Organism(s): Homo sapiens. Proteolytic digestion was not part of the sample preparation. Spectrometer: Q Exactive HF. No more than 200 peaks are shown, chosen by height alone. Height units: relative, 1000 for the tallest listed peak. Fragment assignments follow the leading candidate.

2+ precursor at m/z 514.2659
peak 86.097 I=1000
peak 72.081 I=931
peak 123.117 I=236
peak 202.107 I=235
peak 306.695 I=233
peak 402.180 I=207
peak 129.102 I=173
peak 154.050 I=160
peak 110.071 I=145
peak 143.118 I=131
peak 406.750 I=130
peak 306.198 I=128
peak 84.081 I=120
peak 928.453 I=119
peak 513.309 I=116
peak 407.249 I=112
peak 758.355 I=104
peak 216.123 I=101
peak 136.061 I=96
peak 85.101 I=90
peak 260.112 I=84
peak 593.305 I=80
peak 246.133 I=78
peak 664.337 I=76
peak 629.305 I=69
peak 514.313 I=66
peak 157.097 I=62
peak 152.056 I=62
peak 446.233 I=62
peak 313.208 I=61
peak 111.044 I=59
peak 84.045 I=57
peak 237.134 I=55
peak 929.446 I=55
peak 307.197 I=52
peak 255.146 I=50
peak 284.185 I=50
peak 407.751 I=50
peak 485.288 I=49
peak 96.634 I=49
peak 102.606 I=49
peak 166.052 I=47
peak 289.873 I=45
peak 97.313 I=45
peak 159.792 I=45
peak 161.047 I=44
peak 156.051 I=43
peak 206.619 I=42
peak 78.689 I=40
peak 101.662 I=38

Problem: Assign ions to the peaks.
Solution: y1 +M(ox) at 166.052 | y3 +HV at 402.180 | y5 +NI at 629.305 | y6 +E at 758.355 | y8 +GI at 928.453 | b2 +VG at 157.097 | a2 at 129.102 | internal HV at 237.134 | imm(V) at 72.081 | imm(E-H2O) at 84.045 | imm(L/I) at 86.097 | imm(H) at 110.071

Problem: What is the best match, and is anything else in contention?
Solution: VGIENIHVM(ox)
Certainty: confident
Could also be: n/a

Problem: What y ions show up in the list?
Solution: y1, y3, y5, y6 and y8.

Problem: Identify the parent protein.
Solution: Phosphatidylinositol-3,5-bisphosphate 3-phosphatase MTMR6 (MTMR6, Q9Y217), residues 269 to 277.

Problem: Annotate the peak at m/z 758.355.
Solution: Peak at m/z 758.355, assigned y6: the last 6 residues (ENIHVM), charge 1+.

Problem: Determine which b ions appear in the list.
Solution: b2.